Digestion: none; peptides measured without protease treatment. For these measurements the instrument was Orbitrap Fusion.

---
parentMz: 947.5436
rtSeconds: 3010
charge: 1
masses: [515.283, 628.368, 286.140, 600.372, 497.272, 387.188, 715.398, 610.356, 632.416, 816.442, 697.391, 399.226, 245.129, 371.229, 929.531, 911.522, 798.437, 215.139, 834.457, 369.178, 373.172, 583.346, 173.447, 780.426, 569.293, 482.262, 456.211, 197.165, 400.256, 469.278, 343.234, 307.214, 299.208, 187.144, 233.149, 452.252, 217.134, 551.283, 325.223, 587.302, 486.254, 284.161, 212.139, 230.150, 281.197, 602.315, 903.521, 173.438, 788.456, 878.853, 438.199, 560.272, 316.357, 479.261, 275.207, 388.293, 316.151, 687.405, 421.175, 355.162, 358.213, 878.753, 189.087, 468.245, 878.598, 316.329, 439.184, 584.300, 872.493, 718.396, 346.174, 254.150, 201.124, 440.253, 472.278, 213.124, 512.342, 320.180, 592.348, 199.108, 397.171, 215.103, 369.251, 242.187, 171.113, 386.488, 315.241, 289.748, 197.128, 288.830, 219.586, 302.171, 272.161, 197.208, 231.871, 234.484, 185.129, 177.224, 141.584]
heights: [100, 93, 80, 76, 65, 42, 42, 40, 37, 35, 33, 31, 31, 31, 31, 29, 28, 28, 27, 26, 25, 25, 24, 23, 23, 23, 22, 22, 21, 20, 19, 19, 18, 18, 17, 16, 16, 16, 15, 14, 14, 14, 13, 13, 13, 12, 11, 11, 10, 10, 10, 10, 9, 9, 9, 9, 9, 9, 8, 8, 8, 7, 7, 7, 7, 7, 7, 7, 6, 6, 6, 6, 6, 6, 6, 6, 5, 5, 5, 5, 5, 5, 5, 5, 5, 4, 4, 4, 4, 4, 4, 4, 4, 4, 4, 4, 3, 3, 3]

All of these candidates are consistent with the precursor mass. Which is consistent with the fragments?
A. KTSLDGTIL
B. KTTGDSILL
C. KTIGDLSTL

Candidate C, KTIGDLSTL. b and y ion matches: 4 for A, 3 for B and 10 for C.

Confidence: 99%
Annotation: y2-H2O 215.139; b2 230.150; y2 233.149; internal-TIG-H2O 254.150; internal-TIG 272.161; internal-IGD 286.140; y3-H2O 302.171; a3 315.241; internal-DLS 316.151; y3 320.180; b3 343.234; internal-GDLS 373.172; internal-TIGD 387.188; internal-IGDL 399.226; b4 400.256; b5-H2O 497.272; b5 515.283; y6-H2O 587.302; a6 600.372; b6-H2O 610.356; b6 628.368; a7 687.405; b7-H2O 697.391; b7 715.398; y7 718.396; b8-H2O 798.437; b8 816.442; prec-H2O 929.531